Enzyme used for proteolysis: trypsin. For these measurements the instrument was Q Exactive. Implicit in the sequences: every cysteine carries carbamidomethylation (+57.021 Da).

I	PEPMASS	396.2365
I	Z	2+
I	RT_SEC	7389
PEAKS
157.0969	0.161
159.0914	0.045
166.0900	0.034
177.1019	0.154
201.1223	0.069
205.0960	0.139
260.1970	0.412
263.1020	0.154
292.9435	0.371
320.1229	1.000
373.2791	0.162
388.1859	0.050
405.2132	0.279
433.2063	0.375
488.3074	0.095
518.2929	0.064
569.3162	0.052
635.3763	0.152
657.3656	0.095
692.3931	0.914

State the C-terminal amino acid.
Lysine (K).

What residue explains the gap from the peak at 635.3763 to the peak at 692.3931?
gap=57.0168; residue=glycine (G); residue mass=57.0215

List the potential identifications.
VGFDILK (firm)

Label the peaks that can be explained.
157.10 b2, 260.20 y2, 320.12 int GFD, 373.28 y3, 433.21 int GFDI, 488.31 y4, 635.38 y5, 692.39 y6